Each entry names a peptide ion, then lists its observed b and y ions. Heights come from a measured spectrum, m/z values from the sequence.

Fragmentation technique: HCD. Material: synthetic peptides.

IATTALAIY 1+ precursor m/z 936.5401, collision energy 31
• 182.081|2 (y1)
• 185.128|27 (b2)
• 286.176|39 (b3)
• 295.165|10 (y2)
• 387.224|23 (b4)
• 458.261|100 (b5)
• 571.345|38 (b6)
• 642.382|33 (b7)
• 755.466|2 (b8)

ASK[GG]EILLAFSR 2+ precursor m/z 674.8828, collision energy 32
• 159.076|2 (b2)
• 175.119|6 (y1)
• 262.151|12 (y2)
• 401.214|18 (b3)
• 409.219|24 (y3)
• 480.257|54 (y4)
• 530.257|12 (b4)
• 593.341|60 (y5)
• 595.848|24 (y9^2)
• 639.364|9 (y10^2)
• 643.341|10 (b5)
• 706.425|91 (y6)
• 756.425|8 (b6)
• 819.509|81 (y7)
• 869.509|5 (b7)
• 940.546|3 (b8)
• 948.551|100 (y8)
• 1087.615|1 (b9)
• 1190.689|6 (y9)

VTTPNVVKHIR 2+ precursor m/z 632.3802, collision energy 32
• 175.119|9 (y1)
• 201.123|8 (b2)
• 288.203|4 (y2)
• 376.250|1 (y6^2)
• 425.262|13 (y3)
• 433.272|7 (y7^2)
• 481.798|100 (y8^2)
• 513.267|1 (b5)
• 532.322|37 (y9^2)
• 553.357|14 (y4)
• 582.846|9 (y10^2)
• 652.425|19 (y5)
• 751.494|10 (y6)
• 865.537|10 (y7)
• 962.589|53 (y8)
• 1063.637|11 (y9)
• 1089.641|1 (b10)
• 1164.685|2 (y10)

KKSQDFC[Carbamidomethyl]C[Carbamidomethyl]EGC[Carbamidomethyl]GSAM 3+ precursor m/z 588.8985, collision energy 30
• 129.102|14 (b2^2)
• 150.058|100 (y1)
• 221.095|30 (y2)
• 257.197|3 (b2)
• 447.711|2 (b7^2)
• 472.288|2 (b4)
• 527.726|3 (b8^2)
• 587.315|4 (b5)
• 592.247|7 (b9^2)
• 620.758|12 (b10^2)
• 700.773|9 (b11^2)
• 729.284|9 (b12^2)
• 734.383|4 (b6)
• 772.800|25 (b13^2)
• 808.319|24 (b14^2)
• 894.414|2 (b7)
• 1183.487|1 (b9)

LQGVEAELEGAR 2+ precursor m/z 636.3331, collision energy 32
• 175.119|3 (y1)
• 242.150|31 (b2)
• 299.171|17 (b3)
• 303.178|9 (y3)
• 398.240|3 (b4)
• 432.220|6 (y4)
• 545.304|10 (y5)
• 579.791|2 (y11^2)
• 674.347|12 (y6)
• 745.384|25 (y7)
• 874.427|46 (y8)
• 973.495|10 (y9)
• 1030.516|100 (y10)
• 1158.575|2 (y11)

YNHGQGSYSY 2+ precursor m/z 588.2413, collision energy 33
• 182.081|100 (y1)
• 269.113|80 (y2)
• 415.172|19 (b3)
• 432.177|3 (y3)
• 472.194|8 (b4)
• 497.704|5 (b9^2)
• 600.253|17 (b5)
• 657.274|17 (b6)
• 744.306|35 (b7)
• 907.369|21 (b8)
• 994.401|15 (b9)

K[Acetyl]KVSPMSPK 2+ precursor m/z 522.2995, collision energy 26
• 147.113|16 (y1)
• 244.166|62 (y2)
• 299.208|51 (b2)
• 331.198|17 (y3)
• 398.276|27 (b3)
• 437.247|8 (y8^2)
• 485.308|4 (b4)
• 559.291|19 (y5)
• 646.323|44 (y6)
• 713.401|9 (b6)
• 745.391|100 (y7)
• 800.433|46 (b7)
• 873.486|19 (y8)

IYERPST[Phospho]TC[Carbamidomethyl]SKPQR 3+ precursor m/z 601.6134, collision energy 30
• 175.119|20 (y1)
• 277.155|25 (b2)
• 388.198|11 (y6^2)
• 400.230|100 (y3)
• 438.721|28 (y7^2)
• 528.325|12 (y4)
• 562.298|15 (b4)
• 615.357|38 (y5)
• 763.843|25 (y12^2)
• 775.388|22 (y6)
• 845.374|65 (y13^2)